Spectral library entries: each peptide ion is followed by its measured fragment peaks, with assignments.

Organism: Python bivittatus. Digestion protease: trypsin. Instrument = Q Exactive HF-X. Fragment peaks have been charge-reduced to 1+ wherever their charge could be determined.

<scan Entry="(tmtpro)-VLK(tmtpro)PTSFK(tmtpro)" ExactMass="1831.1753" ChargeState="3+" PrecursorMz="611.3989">
<productMz>110.072 120.081 136.076 175.119 179.170 230.170 232.177 233.180 255.145 305.214 323.225 343.209 376.288 388.289 404.283 451.320 461.305 517.367 534.394 546.394 598.389 685.421 723.385 728.402 744.493 786.469 788.534 789.534 792.546 793.547 794.550 865.511 883.522 921.674 949.670 953.591 1061.573 1063.567 1065.585 1147.769 1154.684 1160.702 1221.699 1267.767 1272.783 1315.822 1367.837 1372.854 1428.908 1438.869 1446.902 1503.923 1510.912 1515.933 1516.935 1519.943 1521.947 1527.975 1603.025 1660.047 1671.047 1675.866 1676.062 1704.057</productMz>
<height>0.213 0.057 0.042 0.119 0.038 0.339 0.070 0.139 0.037 0.352 0.187 0.035 0.214 0.184 0.475 0.274 0.052 0.202 0.086 0.068 0.102 0.157 0.048 0.080 0.038 0.074 0.079 0.197 0.059 0.093 0.216 0.050 0.820 0.071 0.331 0.052 0.075 0.062 0.154 0.050 0.041 0.086 0.402 0.047 0.100 0.108 0.045 0.035 0.111 0.053 0.096 0.073 0.326 0.058 0.141 0.087 0.429 0.065 0.074 0.035 0.460 0.041 1.000 0.052</height>
<annotation>"" "imm(F)" "" "" "" "" "" "" "" "tag ion" "" "" "a1" "" "b1" "y1" "" "b2" "" "" "y2" "y3" "" "" "LK(tmtpro)PT internal" "y4" "" "" "" "" "" "y5-H2O" "y5" "a3" "b3" "" "" "" "" "b5" "" "" "" "" "" "y6" "" "" "y7" "" "" "" "" "" "" "" "" "" "" "" "" "" "" ""</annotation>
</scan>
Conf.: high